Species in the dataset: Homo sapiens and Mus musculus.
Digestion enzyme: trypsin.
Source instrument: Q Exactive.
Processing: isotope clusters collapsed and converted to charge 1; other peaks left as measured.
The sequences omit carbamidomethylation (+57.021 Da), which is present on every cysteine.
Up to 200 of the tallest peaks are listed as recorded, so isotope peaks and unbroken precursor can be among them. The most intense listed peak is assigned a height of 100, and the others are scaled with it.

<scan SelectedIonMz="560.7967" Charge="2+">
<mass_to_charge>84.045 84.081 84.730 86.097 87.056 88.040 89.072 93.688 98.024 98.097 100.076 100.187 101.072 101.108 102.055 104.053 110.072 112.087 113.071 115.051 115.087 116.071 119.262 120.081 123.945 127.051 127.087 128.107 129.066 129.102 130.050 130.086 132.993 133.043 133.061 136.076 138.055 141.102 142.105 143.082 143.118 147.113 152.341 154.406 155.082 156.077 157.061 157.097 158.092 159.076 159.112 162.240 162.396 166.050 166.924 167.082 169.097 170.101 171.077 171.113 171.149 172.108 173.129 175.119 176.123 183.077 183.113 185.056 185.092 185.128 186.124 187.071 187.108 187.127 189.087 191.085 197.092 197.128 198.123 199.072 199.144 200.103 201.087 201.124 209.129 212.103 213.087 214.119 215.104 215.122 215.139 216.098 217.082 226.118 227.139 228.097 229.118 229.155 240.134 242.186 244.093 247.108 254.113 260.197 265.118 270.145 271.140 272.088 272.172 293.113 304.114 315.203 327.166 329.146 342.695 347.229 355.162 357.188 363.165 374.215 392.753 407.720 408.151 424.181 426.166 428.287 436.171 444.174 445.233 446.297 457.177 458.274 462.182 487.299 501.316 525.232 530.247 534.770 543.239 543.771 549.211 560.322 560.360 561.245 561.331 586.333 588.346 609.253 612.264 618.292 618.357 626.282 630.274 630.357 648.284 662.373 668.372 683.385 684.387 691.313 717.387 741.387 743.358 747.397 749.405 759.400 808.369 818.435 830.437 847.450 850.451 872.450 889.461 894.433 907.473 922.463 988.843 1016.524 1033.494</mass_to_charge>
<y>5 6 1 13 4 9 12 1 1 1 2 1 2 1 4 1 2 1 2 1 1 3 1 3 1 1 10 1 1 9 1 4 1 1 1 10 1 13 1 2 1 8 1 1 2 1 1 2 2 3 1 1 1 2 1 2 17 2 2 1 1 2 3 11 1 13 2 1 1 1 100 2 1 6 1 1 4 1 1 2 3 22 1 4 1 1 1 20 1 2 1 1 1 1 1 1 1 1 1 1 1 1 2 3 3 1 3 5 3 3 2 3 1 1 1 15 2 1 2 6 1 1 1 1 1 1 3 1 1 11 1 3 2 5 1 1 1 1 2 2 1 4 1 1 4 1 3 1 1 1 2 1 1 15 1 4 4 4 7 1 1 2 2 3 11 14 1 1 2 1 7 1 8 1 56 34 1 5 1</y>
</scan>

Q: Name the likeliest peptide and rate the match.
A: NVGTSTDVSLK
Estimated confidence: very high, 99%

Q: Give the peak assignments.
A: y1 at 147.113, y2 at 260.197, y3 at 347.229, y4 at 446.297, y6 at 662.373, y7 at 749.405, y8 at 850.451, y9 at 907.473, b2 at 214.119, b3 at 271.140, y1-H2O at 129.102, y1-NH3 at 130.086, y2-H2O at 242.186, y4-H2O at 428.287, y9-H2O at 889.461, y9-H2O++ at 445.233, b2-NH3 at 197.092, b3-NH3 at 254.113, b4-NH3 at 355.162, b6-NH3 at 543.239, a1 at 87.056, a2 at 186.124, internal VG at 157.097, internal GT at 159.076, internal VS-CO at 159.112, internal VS-H2O at 169.097, internal TS-H2O at 171.077, internal SL-CO at 173.129, internal SL-H2O at 183.113, internal VS at 187.108, internal TS at 189.087, internal TD-H2O at 199.072, internal SL at 201.124, internal DV at 215.104, internal TD at 217.082, internal STD at 304.114, immonium K-NH3 at 84.081, immonium L/I at 86.097, immonium D at 88.040, immonium K at 101.108, internal VS-H2O isotope at 170.101, a2 isotope at 187.127, b2 isotope at 215.122